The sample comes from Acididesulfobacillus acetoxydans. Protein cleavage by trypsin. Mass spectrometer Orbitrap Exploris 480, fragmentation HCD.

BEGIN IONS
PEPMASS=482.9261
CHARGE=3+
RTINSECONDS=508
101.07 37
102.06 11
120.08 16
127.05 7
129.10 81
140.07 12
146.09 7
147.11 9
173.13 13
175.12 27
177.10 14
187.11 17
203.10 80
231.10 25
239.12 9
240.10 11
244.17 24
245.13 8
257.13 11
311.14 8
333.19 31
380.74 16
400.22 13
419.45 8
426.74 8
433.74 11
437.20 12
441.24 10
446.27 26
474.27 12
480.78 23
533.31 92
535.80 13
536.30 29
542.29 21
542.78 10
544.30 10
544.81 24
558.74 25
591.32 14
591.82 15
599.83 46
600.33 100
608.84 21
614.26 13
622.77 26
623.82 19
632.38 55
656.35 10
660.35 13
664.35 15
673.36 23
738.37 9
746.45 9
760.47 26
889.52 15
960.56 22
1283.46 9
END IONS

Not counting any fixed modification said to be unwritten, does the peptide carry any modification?
No, there is none to report.

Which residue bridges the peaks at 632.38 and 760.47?
Delta = 128.09; match: lysine (K) (residue mass 128.09).

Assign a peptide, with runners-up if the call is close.
1) TEQQAEKVSLASR 99%

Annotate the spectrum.
y(1)	175.12
y(3)	333.19
y(4)	446.27
y(5)	533.31
y(6)	632.38
y(7)	760.47
y(7)²⁺	380.74
y(8)	889.52
y(9)	960.56
y(9)²⁺	480.78
y(10)²⁺	544.81
y(11)²⁺	608.84
y(12)²⁺	673.36
b(2)	231.10
y(2)-NH3	245.13
y(10)-H2O²⁺	535.80
y(10)-NH3²⁺	536.30
y(11)-H2O²⁺	599.83
y(11)-NH3²⁺	600.33
y(12)-H2O²⁺	664.35
a(2)	203.10
internal VS	187.11
immonium Q	101.07
immonium E	102.06